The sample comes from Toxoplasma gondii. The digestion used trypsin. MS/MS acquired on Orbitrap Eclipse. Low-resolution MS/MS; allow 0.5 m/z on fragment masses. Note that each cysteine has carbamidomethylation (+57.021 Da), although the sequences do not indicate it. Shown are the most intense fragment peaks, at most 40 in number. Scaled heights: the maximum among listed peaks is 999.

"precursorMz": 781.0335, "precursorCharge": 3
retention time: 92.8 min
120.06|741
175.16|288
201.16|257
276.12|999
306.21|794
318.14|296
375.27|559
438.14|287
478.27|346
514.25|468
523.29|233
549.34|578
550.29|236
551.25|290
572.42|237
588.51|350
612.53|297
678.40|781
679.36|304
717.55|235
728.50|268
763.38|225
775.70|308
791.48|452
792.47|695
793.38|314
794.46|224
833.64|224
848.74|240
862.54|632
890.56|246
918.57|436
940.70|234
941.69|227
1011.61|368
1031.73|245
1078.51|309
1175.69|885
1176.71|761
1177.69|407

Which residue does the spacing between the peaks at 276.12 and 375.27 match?
Gap: 99.15 | Match: valine (V) | Residue mass: 99.07

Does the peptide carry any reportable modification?
Yes, list oxidation on M8.

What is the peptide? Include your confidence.
FQVPLTFM(ox)ADPSEALEAGDMR (0.99)

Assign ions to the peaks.
276.12 -> b2; 1175.69 -> y11; 306.21 -> y2; 678.40 -> y6; 1176.71 -> y11 13C; 120.06 -> immonium F; 862.54 -> y8; 549.34 -> y5; 375.27 -> b3; 791.48 -> y7; 588.51 -> y11^2; 478.27 -> y4; 1078.51 -> y10; 679.36 -> y6 13C; 175.16 -> y1; 550.29 -> y5 13C; 833.64 -> b7